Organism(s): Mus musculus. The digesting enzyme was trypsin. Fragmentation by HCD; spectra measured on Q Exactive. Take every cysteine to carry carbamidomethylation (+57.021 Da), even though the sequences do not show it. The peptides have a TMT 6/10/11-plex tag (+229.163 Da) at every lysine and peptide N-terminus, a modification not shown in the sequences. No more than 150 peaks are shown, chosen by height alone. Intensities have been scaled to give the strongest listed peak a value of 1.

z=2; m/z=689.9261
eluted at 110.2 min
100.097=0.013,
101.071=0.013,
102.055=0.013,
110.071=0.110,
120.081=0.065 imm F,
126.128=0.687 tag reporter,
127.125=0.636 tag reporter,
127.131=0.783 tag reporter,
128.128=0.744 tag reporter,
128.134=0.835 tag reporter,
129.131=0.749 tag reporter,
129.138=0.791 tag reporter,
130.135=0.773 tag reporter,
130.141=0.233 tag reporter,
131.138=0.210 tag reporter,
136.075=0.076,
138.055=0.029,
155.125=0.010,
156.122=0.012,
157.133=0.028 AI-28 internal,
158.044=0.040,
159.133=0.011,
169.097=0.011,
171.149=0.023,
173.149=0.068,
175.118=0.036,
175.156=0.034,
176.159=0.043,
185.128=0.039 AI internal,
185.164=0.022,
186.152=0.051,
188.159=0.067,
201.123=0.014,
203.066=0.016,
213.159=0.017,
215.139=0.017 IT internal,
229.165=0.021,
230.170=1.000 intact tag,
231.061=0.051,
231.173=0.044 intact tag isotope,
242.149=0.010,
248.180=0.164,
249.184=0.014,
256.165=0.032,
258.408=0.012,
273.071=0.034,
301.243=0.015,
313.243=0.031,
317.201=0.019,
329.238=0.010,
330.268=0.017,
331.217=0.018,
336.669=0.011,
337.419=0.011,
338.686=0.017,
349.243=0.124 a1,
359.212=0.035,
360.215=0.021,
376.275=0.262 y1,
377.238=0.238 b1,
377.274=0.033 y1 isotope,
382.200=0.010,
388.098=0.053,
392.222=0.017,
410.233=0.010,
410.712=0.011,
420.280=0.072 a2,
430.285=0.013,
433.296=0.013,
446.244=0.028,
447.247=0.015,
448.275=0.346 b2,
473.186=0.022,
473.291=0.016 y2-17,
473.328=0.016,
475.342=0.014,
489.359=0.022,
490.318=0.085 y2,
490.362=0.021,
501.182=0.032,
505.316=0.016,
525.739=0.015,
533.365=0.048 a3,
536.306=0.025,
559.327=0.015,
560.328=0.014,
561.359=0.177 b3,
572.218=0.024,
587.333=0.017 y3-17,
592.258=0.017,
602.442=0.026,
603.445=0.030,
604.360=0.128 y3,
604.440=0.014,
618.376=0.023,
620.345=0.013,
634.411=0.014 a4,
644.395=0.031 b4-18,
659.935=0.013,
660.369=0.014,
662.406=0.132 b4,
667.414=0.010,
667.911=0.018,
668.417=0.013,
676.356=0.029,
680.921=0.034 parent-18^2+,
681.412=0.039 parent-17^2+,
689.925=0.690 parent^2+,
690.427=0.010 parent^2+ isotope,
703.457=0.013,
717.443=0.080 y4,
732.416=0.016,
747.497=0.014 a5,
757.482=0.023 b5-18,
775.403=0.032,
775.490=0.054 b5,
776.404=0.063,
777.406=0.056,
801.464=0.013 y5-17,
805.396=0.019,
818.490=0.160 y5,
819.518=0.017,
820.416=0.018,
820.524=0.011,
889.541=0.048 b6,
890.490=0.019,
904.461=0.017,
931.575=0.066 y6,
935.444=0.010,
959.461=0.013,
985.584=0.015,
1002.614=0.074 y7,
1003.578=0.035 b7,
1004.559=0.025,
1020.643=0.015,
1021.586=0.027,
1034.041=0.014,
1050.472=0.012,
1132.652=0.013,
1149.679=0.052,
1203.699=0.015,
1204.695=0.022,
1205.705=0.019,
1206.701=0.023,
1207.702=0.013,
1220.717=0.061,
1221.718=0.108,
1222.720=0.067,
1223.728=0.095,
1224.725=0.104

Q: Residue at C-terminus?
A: Lysine [K].

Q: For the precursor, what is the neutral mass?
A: 1377.838 Da, where the mass equals 2 times (m/z − 1.00728).

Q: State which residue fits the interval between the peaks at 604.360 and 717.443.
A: That is a gap of 113.083, so it matches leucine or isoleucine (L/I) (residue mass 113.084).

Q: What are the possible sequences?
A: FAITLNNK
Certainty: 99%
Alternative assignments: none in contention

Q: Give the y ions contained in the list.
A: y1, y2, y3, y4, y5, y6 and y7.